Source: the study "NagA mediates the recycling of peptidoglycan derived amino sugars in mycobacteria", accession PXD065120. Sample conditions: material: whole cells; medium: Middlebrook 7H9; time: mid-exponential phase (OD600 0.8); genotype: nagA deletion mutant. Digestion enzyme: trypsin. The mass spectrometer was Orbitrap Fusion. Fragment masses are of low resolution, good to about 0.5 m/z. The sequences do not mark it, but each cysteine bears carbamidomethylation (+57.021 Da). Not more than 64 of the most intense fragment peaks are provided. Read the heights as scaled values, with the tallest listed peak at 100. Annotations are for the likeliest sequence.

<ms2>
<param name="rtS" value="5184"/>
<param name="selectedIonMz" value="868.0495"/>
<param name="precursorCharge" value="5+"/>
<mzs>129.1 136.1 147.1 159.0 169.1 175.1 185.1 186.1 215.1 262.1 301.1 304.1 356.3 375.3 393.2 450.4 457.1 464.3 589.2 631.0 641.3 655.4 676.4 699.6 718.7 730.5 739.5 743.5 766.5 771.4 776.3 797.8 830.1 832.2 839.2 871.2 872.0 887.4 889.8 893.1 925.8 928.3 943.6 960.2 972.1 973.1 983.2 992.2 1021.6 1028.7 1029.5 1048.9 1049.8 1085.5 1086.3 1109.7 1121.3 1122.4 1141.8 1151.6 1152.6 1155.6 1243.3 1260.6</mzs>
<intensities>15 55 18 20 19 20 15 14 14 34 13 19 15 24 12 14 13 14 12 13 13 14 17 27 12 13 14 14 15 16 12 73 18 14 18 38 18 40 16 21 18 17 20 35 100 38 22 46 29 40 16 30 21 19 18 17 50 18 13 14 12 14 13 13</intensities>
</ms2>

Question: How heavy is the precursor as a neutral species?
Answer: By the relation M = (m/z − 1.00728) × 5, M is 4335.211 Da.

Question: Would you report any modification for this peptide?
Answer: Yes, oxidation on M26.

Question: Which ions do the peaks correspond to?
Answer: 147.1 y1 +K, 262.1 y2 +D, 375.3 y3 +I, 589.2 y5 +TL, 676.4 y6 +S, 1260.6 y11, 631.0 y11^2, 699.6 y12^2 +H, 797.8 y14^2 +PV, 871.2 y15^2 +M[+15.9949], 992.2 y17^2 +EL, 159.0 b2 +GT, 393.2 b4 +YA, 464.3 b5 +A, 771.4 b8 +VAH, 1151.6 b12, 830.1 b16^2, 943.6 b18^2 +NL, 972.1 b19^2 +G, 1028.7 b20^2 +I, 1085.5 b21^2 +N, 1121.3 b22^2 +A, 129.1 y1-H2O, 304.1 b3-H2O, 887.4 b17^2 or y8-H2O, 136.1 immonium Y, 1152.6 b12 isotope

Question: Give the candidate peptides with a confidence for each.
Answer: GTYAAVAHPAIVEHLQNLGINAIELM[+15.9949]PVHHFANDSTLIDK
How sure: 0.99
Not ruled out: none close

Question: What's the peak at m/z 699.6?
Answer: m/z 699.6, ion y12^2, the last 12 residues (HHFANDSTLIDK), charge 2+.

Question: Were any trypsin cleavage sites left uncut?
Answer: No, none.

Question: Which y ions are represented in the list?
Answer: y1, y2, y3, y5, y6, y11, y12, y14, y15 and y17.

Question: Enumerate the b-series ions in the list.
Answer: b2, b4, b5, b8, b12, b16, b18, b19, b20, b21 and b22.